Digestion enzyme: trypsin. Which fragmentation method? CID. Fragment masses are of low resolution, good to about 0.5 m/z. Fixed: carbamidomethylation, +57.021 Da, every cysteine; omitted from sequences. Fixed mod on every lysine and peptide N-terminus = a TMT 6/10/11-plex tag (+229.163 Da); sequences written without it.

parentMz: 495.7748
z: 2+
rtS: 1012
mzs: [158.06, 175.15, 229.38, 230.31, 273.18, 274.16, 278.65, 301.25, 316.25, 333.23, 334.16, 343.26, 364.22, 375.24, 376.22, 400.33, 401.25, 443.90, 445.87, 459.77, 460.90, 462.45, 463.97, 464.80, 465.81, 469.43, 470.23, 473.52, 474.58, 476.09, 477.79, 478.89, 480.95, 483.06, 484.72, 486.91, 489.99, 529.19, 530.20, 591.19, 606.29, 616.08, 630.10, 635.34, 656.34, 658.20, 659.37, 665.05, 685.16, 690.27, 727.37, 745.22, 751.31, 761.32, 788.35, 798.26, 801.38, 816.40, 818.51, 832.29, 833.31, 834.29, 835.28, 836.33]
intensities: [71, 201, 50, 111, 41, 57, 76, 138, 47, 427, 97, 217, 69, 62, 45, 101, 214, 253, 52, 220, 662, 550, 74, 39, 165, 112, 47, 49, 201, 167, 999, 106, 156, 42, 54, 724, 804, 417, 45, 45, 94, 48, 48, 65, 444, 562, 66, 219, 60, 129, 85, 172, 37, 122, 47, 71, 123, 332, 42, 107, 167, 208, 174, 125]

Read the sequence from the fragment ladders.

The precursor ion (m/z 495.7748, charge 2+) has a neutral mass of 989.535 Da.

y ladder, read from the C-terminal end, beginning with water plus a proton (19.018):
y1 175.15: +156.13 = R
y3 333.23: +158.08 = possibly A + S, or G + T
y4 462.45: +129.22 = E
y5 591.19: +128.74 = E
y6 690.27: +99.08 = V
The last y ion falls 300.27 short of MH+, which corresponds to A with the terminal +229.16

b series from the N-terminal end, starting value H+ (1.007):
b1 301.25: +300.24 = A with the terminal +229.16
b2 400.33: +99.08 = V
b3 529.19: +128.86 = E
b4 658.20: +129.01 = E
b5 745.22: +87.02 = S
b6 816.40: +71.18 = A
Gap from the last b ion to MH+ - H2O: 156.13 = R

The matched sequence, AVEESAR, has a theoretical mass of 989.534 Da.

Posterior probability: 98%
Marked peaks: y1-17 = 158.06 | y1 = 175.15 | a1 = 273.18 | b1 = 301.25 | y3-17 = 316.25 | y3 = 333.23 | b2 = 400.33 | y4 = 462.45 | p-18^2 = 486.91 | b3 = 529.19 | b3 M+1 = 530.20 | y5 = 591.19 | b4 = 658.20 | b4 M+1 = 659.37 | y6 = 690.27 | b5-18 = 727.37 | b5 = 745.22 | b6 = 816.40